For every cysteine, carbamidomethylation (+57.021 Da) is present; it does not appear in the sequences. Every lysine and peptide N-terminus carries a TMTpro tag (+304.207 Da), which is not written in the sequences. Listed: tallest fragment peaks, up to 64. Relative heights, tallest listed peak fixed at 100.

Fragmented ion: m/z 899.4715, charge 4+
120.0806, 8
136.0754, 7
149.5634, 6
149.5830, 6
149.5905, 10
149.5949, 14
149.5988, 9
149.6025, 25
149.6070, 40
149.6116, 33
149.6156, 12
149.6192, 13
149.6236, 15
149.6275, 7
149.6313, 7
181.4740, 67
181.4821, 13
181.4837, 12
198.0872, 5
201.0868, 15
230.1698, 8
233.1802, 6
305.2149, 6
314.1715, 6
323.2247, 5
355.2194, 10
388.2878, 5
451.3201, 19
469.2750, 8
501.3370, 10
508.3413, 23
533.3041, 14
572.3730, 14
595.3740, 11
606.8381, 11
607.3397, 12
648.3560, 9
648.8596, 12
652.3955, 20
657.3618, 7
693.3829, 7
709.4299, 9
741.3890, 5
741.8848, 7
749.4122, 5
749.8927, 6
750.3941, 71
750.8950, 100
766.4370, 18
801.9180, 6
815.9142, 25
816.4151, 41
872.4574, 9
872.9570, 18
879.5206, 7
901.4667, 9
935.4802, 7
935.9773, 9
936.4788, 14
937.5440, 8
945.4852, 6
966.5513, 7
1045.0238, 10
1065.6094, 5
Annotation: 451.3201 y1 +K; 508.3413 y2 +G; 595.3740 y3 +S; 652.3955 y4 +G; 766.4370 y5 +N; 879.5206 y6 +L; 966.5513 y7 +S; 501.3370 b2 +PV; 572.3730 b3 +A; 709.4299 b4 +H; 355.2194 b4^2+; 937.5440 b6 +ID; 469.2750 b6^2+; 1065.6094 b7 +Q; 533.3041 b7^2+; 606.8381 b8^2+ +F; 657.3618 b9^2+ +T; 750.3941 b11^2+ +AD; 815.9142 b12^2+ +M; 872.4574 b13^2+ +L; 749.4122 y5-NH3; 648.3560 b9-H2O^2+; 741.3890 b11-H2O^2+; 741.8848 b11-NH3^2+; 935.4802 b15-H2O^2+; 935.9773 b15-NH3^2+; 314.1715 internal-AEL; 120.0806 imm. F; 305.2149 tag ion; 607.3397 b8^2+ isotope; 648.8596 b9-H2O^2+ isotope; 750.8950 b11^2+ isotope; 816.4151 b12^2+ isotope; 872.9570 b13^2+ isotope; 936.4788 b15-NH3^2+ isotope
Best hit: PVAHIDQFTADMLGSAELAEEVSLNGSGK
Probability: 99%
Molecular formula: C144[13C]14H254N36[15N]4O52S
Error: +1.0 ppm
Explained intensity: 60%
From protein: T-complex protein 1 subunit delta (Cct4, P80315)
Taxon: Mus musculus
Precursor neutral mass: 3593.857 Da

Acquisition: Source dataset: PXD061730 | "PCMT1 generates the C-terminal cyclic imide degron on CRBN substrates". Organisms in this study: Homo sapiens and Mus musculus. Experimental condition: run type: fraction series; material: hippocampus; tmt channels: wild type and Crbn knockout mice (4 each); fraction: 10. Digested with trypsin. Setup: Orbitrap Eclipse, HCD.